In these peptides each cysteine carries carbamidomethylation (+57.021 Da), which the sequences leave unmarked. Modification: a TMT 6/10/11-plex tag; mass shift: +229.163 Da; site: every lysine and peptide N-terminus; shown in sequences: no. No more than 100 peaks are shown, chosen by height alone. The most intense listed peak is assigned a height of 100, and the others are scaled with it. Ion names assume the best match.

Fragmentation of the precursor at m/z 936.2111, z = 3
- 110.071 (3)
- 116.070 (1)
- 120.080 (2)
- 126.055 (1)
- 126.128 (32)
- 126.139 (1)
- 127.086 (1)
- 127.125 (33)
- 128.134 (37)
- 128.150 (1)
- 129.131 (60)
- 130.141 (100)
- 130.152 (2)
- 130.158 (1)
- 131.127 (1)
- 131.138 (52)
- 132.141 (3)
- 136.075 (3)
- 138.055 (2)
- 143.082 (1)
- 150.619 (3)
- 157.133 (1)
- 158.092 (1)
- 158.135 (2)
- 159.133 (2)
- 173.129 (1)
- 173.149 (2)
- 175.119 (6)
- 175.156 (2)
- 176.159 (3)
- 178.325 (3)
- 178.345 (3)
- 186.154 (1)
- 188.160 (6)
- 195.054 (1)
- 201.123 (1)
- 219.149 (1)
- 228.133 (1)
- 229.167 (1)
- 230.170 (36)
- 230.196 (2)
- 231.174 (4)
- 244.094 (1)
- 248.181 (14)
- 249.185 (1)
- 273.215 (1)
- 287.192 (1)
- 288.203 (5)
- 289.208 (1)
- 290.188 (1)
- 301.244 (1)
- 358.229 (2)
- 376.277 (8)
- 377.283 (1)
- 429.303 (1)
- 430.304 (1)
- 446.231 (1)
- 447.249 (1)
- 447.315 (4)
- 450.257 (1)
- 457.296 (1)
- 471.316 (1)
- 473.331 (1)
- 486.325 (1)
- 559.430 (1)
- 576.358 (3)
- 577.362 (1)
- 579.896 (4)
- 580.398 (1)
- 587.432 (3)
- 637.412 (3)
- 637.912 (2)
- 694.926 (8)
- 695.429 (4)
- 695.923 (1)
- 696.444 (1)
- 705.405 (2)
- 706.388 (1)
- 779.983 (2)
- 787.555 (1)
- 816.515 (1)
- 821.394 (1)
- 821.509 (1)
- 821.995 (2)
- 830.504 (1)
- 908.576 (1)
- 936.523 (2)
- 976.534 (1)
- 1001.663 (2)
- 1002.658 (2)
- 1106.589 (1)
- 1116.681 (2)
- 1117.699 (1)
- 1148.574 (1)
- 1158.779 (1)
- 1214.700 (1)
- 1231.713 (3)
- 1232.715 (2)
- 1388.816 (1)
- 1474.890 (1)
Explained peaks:
126.128: tag reporter
127.125: tag reporter
128.134: tag reporter
129.131: tag reporter
130.141: tag reporter
131.138: tag reporter
132.141: tag reporter isotope
230.170: tag ion
231.174: tag ion isotope
376.277: y1
377.283: y1 isotope
429.303: y2-H2O
447.315: y2
559.430: a1
576.358: y3
577.362: y3 isotope
579.896: b4++
580.398: b4++ isotope
587.432: b1
637.412: b5++
637.912: b5++ isotope
694.926: b6++
695.429: b6++ isotope
705.405: y4
779.983: b8++
821.995: b9-NH3++
830.504: b9++
1158.779: b4
Sequence: KKVDDDLGTIESLEEAK - 99%
Formula: C112[13C]16H216N24[15N]4O40
Calculated mass: 2805.6147 Da
Precursor mass error: -1.1 ppm
Backbone bonds with an ion: 10 of 16
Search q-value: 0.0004
Taxon: Homo sapiens
Stretches of unproven order: K2-D4, L7-G8, I10-L13

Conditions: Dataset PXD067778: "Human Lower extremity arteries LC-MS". Sample from Homo sapiens. Recorded for this sample: material: lower extremity artery. The protease here was trypsin. The measurements used TripleTOF 5600 as the mass spectrometer and HCD for fragmentation.